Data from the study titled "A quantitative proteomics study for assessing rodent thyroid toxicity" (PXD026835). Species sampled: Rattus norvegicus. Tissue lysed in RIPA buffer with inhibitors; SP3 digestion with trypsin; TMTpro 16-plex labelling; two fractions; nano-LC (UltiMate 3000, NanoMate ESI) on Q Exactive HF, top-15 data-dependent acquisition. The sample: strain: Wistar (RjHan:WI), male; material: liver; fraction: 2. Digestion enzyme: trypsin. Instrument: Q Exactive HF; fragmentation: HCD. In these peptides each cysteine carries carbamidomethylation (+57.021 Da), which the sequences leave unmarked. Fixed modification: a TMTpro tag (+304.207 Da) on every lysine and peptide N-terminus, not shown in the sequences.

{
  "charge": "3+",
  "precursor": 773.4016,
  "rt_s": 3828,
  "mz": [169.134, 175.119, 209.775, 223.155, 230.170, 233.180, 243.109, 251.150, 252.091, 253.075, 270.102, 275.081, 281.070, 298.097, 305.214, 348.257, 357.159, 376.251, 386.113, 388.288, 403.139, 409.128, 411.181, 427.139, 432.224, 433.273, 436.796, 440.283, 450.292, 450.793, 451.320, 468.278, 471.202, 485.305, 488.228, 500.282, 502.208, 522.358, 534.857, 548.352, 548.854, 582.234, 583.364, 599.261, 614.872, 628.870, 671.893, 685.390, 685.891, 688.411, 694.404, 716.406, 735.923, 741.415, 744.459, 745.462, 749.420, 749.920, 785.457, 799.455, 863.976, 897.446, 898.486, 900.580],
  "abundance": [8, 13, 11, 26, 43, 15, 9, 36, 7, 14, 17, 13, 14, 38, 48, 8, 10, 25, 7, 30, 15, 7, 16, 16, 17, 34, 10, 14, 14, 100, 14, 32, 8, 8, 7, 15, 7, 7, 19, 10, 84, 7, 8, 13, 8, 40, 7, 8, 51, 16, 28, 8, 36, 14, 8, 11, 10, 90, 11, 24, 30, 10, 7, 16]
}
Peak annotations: y3 (432.22); b1 (468.28); b2 (900.58); b2++ (450.79); b4++ (548.85); b5++ (628.87); b6++ (685.89); b7++ (749.92); b8++ (799.46); b9++ (863.98); a1 (440.28); internal PVC (357.16); internal CNQ (403.14); internal ECH-H2O (409.13); internal CHL (411.18); internal ECH (427.14); internal PVCN (471.20); internal VCNQ (502.21); internal PVCNQ (599.26); intact tag (305.21)
Likeliest peptide: YKPVCNQVECHLY (prob. 0.99)
Mods: only the fixed ones | Elemental formula: C91[13C]14H162N22[15N]4O28S2 | Theoretical neutral mass: 2317.1844 Da | Precursor mass error: -0.6 ppm | Bond coverage: 9 of 12 | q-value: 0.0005 | Observed mass: 2317.183 Da